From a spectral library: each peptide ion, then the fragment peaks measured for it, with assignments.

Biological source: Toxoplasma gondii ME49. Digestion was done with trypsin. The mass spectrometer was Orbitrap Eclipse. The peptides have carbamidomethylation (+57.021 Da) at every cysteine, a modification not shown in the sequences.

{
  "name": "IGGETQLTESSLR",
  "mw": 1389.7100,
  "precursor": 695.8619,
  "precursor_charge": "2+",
  "mz": [120.081, 171.113, 173.092, 175.119, 187.071, 228.134, 230.114, 244.093, 287.135, 327.129, 329.183, 345.140, 357.178, 375.235, 440.215, 462.267, 506.274, 586.285, 591.311, 634.332, 686.857, 692.359, 733.401, 734.402, 771.411, 790.412, 805.444, 859.451, 862.441, 863.446, 916.471, 933.502, 988.480, 990.500, 991.500, 1034.549, 1072.536, 1104.597, 1220.615, 1277.635],
  "int": [80, 132, 78, 179, 109, 145, 100, 154, 155, 82, 95, 96, 110, 78, 86, 194, 86, 89, 263, 246, 129, 999, 137, 185, 130, 174, 968, 129, 190, 276, 139, 614, 91, 122, 298, 776, 95, 76, 201, 581],
  "ann": ["", "b2", "", "y1", "internal-GE", "b3", "internal-TQ", "internal-GGE", "", "", "a4", "internal-GGET", "b4", "y3", "b5-H2O", "y4", "", "b6", "y5", "", "prec-H2O²⁺", "y6", "", "", "", "", "y7", "", "", "", "y8-NH3", "y8", "", "", "", "y9", "", "", "y11", "y12"]
}
Certainty: almost certain

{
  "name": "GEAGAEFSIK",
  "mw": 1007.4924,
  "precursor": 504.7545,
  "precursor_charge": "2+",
  "mz": [84.044, 84.081, 86.096, 102.055, 110.071, 120.080, 129.102, 130.086, 136.075, 141.066, 147.113, 159.076, 175.119, 187.071, 207.112, 215.139, 235.108, 237.134, 263.139, 306.159, 347.228, 365.193, 405.229, 478.277, 494.297, 534.273, 547.843, 582.290, 591.363, 623.339, 645.282, 648.313, 694.372, 751.399, 766.396, 774.325, 792.362, 819.438, 822.436, 845.360],
  "int": [130, 135, 373, 207, 101, 155, 329, 77, 436, 211, 136, 250, 209, 301, 194, 77, 98, 135, 999, 109, 91, 284, 152, 186, 97, 83, 78, 118, 90, 102, 162, 113, 76, 335, 101, 269, 145, 82, 345, 177],
  "ann": ["Imm-E-H2O", "Imm-K-NH3", "Imm-L/I", "Imm-E", "", "Imm-F", "y1-H2O", "y1-NH3", "", "", "y1", "a2", "", "b2", "", "", "", "", "", "", "y3", "", "", "", "y4", "", "", "", "", "y5", "", "", "y6", "y7", "", "", "", "", "y8", ""]
}
Certainty: almost certain

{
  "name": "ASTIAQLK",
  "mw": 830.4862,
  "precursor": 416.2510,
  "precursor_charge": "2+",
  "mz": [74.060, 83.060, 84.044, 84.080, 86.096, 101.071, 113.071, 116.070, 129.102, 131.081, 147.113, 157.133, 159.076, 169.133, 175.119, 181.499, 185.128, 187.144, 197.128, 200.103, 215.139, 242.114, 260.197, 313.187, 345.225, 347.168, 355.071, 362.722, 371.230, 423.135, 446.273, 459.293, 548.337, 572.377, 589.330, 616.342, 617.345, 647.405, 673.423, 760.462],
  "int": [185, 112, 305, 237, 878, 171, 142, 329, 290, 289, 262, 291, 192, 156, 545, 143, 175, 713, 394, 266, 516, 169, 304, 257, 150, 380, 126, 256, 149, 116, 313, 999, 187, 614, 453, 148, 417, 332, 288, 139],
  "ann": ["Imm-T", "", "Imm-Q-NH3", "Imm-K-NH3", "Imm-L/I", "Imm-Q", "", "", "y1-H2O", "a2", "y1", "", "b2", "", "", "", "", "", "", "", "", "b3-H2O", "y2", "internal-IAQ", "", "", "", "", "y3-NH3", "", "", "y4", "", "y5", "", "", "", "", "y6", "y7"]
}
Certainty: almost certain

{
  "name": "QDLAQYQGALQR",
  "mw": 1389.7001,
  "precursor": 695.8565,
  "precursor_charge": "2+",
  "mz": [101.071, 136.075, 145.098, 169.133, 173.092, 175.119, 217.137, 226.083, 230.113, 244.092, 245.129, 340.150, 357.178, 414.196, 428.213, 458.273, 531.309, 544.322, 605.286, 621.337, 672.381, 678.358, 686.852, 718.374, 765.390, 774.354, 835.443, 846.425, 852.426, 853.419, 917.466, 946.481, 963.504, 1015.482, 1034.538, 1045.524, 1072.510, 1073.507, 1146.572, 1147.631],
  "int": [127, 634, 177, 213, 243, 350, 318, 206, 130, 345, 159, 215, 380, 137, 168, 156, 170, 512, 267, 213, 575, 362, 786, 275, 400, 156, 999, 258, 633, 237, 605, 167, 950, 199, 920, 270, 219, 220, 359, 453],
  "ann": ["a1", "Imm-Y", "", "", "", "y1", "", "b2-H2O", "", "b2", "", "b3-NH3", "b3", "", "b4", "", "", "y5", "", "", "y6", "", "prec-H2O²⁺", "", "", "", "y7", "", "", "", "", "y8-NH3", "y8", "", "y9", "", "", "", "", "y10"]
}
Certainty: almost certain

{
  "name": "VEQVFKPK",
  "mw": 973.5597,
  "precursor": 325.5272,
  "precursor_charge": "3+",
  "mz": [84.044, 84.080, 86.096, 101.070, 101.107, 102.054, 120.080, 129.065, 129.102, 130.086, 136.075, 147.076, 147.113, 175.119, 182.129, 183.113, 195.076, 200.140, 201.123, 204.134, 210.124, 212.103, 219.149, 223.072, 226.155, 240.098, 244.166, 258.109, 276.171, 294.146, 311.173, 339.168, 351.205, 354.252, 355.723, 357.181, 364.728, 372.262, 519.332, 618.402],
  "int": [450, 461, 77, 73, 47, 185, 435, 388, 999, 130, 49, 77, 243, 47, 67, 147, 57, 44, 85, 64, 46, 80, 56, 51, 300, 278, 867, 90, 165, 69, 43, 38, 33, 40, 33, 47, 37, 143, 142, 71],
  "ann": ["Imm-E-H2O", "Imm-K-NH3", "", "Imm-Q", "Imm-K", "Imm-E", "Imm-F", "", "y1-H2O", "y1-NH3", "", "", "y1", "", "", "", "", "", "a2", "", "", "", "", "", "y2-H2O", "", "y2", "", "", "", "", "b3-H2O", "", "y3-H2O", "", "b3", "", "y3", "y4", "y5"]
}
Certainty: almost certain

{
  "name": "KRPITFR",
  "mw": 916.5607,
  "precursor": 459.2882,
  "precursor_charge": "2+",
  "mz": [84.081, 86.096, 112.087, 115.086, 116.070, 120.081, 129.102, 157.108, 158.092, 175.119, 183.149, 185.103, 209.128, 211.144, 250.166, 251.151, 268.177, 285.204, 305.161, 312.192, 317.189, 358.235, 395.240, 406.210, 423.235, 437.275, 442.258, 450.283, 450.775, 495.340, 578.377, 589.348, 596.389, 616.345, 633.371, 715.460, 743.456, 760.482, 761.465, 772.444],
  "int": [143, 34, 53, 45, 26, 60, 82, 30, 56, 265, 27, 164, 43, 27, 44, 44, 294, 179, 39, 29, 34, 27, 100, 28, 31, 87, 65, 40, 390, 22, 45, 29, 34, 47, 999, 124, 100, 39, 60, 60],
  "ann": ["Imm-K-NH3", "Imm-L/I", "Imm-R-NH3", "", "", "Imm-F", "", "y1-H2O", "y1-NH3", "y1", "internal-PI-CO", "", "", "internal-PI", "", "", "b2-NH3", "b2", "y2-NH3", "internal-PIT", "y5²⁺", "", "y6²⁺", "y3-NH3", "y3", "", "", "prec-H2O²⁺", "prec-NH3²⁺", "b4", "b5-H2O", "", "b5", "y5-NH3", "y5", "a6", "b6", "", "", "y6-NH3"]
}
Certainty: almost certain